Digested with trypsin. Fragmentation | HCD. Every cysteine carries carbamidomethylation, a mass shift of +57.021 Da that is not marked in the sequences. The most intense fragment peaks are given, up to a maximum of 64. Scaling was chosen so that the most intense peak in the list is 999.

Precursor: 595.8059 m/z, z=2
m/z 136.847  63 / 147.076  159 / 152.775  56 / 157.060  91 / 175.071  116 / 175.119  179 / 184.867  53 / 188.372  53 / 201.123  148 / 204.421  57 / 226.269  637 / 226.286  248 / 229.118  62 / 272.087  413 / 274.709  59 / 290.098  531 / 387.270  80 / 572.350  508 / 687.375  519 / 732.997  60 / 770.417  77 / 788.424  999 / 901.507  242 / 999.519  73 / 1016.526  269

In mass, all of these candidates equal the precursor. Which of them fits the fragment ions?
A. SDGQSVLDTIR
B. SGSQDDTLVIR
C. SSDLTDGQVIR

(C)

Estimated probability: 0.99
Explained peaks: 147.076: a2, 157.060: b2-H2O, 175.071: b2, 175.119: y1, 201.123: int. DL-CO, 229.118: int. DL, 272.087: b3-H2O, 290.098: b3, 387.270: y3, 572.350: y5, 687.375: y6, 770.417: y7-H2O, 788.424: y7, 901.507: y8, 1016.526: y9